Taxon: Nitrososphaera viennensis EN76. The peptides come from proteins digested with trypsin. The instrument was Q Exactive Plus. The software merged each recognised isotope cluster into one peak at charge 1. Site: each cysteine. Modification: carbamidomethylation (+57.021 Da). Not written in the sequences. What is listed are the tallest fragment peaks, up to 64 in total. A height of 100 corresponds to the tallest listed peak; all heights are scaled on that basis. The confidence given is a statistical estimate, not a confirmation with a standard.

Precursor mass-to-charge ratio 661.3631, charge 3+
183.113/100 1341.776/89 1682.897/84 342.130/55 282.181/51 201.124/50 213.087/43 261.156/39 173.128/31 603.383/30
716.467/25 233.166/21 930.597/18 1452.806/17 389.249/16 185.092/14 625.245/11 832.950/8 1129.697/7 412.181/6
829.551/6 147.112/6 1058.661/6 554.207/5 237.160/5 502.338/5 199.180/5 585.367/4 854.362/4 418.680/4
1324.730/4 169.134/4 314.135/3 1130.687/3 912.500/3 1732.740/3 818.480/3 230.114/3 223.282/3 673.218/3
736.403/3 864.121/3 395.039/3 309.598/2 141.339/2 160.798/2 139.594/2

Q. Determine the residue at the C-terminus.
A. K, lysine.

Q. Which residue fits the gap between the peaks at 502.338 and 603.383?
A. Delta = 101.045; match: threonine (T) (residue mass 101.048).

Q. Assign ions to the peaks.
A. y1+ 147.112, y2+ 261.156, y3+ 389.249, y4+ 502.338, y5+ 603.383, y6+ 716.467, y7+ 829.551, y8+ 930.597, y9+ 1058.661, y10+ 1129.697, y12+ 1341.776, y15+ 1682.897, b2+ 201.124, y5-H2O+ 585.367, y13-H2O+ 1452.806, y15-H2O++ 832.950, b2-H2O+ 183.113, b3-H2O+ 282.181, a2+ 173.128, int(PD-CO) 185.092, int(PD) 213.087, int(QT) 230.114, int(PDE) 342.130, int(PDAQ) 412.181, int(PDEPD) 554.207, int(PDEPDA) 625.245

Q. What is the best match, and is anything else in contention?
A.
- VTVPDEPDAQTLLTLKNK: 0.99